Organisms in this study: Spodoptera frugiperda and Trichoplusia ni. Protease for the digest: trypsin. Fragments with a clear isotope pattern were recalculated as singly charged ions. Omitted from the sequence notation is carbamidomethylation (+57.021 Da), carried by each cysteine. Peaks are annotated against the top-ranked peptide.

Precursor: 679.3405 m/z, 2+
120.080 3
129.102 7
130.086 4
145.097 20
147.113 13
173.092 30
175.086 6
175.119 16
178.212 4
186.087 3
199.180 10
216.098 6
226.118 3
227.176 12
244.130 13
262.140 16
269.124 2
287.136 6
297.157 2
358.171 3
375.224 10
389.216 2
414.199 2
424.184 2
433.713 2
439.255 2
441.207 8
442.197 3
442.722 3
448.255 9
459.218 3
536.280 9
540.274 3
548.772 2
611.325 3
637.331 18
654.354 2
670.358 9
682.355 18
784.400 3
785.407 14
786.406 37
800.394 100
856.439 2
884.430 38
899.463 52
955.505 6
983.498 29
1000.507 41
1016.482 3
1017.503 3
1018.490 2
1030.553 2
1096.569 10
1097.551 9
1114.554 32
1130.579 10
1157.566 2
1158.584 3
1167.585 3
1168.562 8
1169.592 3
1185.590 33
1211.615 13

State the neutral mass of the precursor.
It is 1356.666 Da, since (m/z − 1.00728) × 2 gives that value.

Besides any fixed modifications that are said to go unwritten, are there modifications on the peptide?
The answer is no.

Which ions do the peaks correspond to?
120.080 Imm-F, 145.097 a2, 173.092 b2, 175.119 y1, 186.087 int AN, 216.098 int NT, 226.118 b3-H2O, 244.130 b3, 269.124 int ANT-H2O, 287.136 int ANT, 358.171 b4, 389.216 y3, 441.207 b5-H2O, 442.197 b5-NH3, 459.218 b5, 536.280 y4, 540.274 b6-H2O, 548.772 y9-H2O++, 637.331 y5, 800.394 y6, 899.463 y7, 1000.507 y8, 1114.554 y9, 1167.585 y10-H2O, 1168.562 y10-NH3, 1185.590 y10

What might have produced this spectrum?
TAANTVYTFVDR
Chance of being right: 99%

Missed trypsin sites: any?
No missed sites.

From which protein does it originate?
Uncharacterized protein LOC113505866 isoform X1 (LOC113505866, A0A7E5WWH8, Trichoplusia ni), residues 305 to 316.

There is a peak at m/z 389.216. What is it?
m/z 389.216 represents y3, namely the last 3 residues (VDR), charge 1+.